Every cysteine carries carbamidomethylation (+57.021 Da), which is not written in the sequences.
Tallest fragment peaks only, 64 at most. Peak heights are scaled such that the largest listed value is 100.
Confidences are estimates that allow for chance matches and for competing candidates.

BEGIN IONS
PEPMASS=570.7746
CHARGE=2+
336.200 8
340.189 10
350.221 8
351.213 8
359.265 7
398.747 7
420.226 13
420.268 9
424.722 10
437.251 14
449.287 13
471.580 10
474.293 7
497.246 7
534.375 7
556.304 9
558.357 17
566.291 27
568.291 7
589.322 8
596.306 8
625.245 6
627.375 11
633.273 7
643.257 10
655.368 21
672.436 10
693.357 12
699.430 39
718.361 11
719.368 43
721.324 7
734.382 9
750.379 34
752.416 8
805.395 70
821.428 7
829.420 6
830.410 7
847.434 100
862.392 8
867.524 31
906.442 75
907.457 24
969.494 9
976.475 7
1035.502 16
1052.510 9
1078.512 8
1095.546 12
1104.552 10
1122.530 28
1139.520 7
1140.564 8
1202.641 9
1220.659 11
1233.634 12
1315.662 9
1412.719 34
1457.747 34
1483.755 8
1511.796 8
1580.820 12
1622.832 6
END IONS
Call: SFTSEDDLVK
Confidence: 99%
Modified residues: none
Chemical formula: C49H77N11O20
Monoisotopic mass: 1139.5346 Da
Precursor error: +0.0 ppm
Intensity explained: 19%
Bond coverage: 6 of 9
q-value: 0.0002
Protein's organism: Homo sapiens
Precursor neutral mass: 1139.535 Da
Fragment assignments:
| m/z | ion |
|---|---|
| 359.265 | y(3) |
| 474.293 | y(4) |
| 589.322 | y(5) |
| 718.361 | y(6) |
| 805.395 | y(7) |
| 906.442 | y(8) |
| 1035.502 | y(9)-H2O |

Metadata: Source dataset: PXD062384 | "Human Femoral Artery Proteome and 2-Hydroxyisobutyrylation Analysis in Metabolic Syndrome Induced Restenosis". This sample is of Homo sapiens origin. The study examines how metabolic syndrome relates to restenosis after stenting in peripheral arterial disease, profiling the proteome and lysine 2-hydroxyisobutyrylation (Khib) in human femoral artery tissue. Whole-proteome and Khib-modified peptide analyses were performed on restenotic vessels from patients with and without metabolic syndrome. Proteins were proteolysed with trypsin. The data come from timsTOF Pro. Charge deconvolution was applied to those fragments whose charge was readable.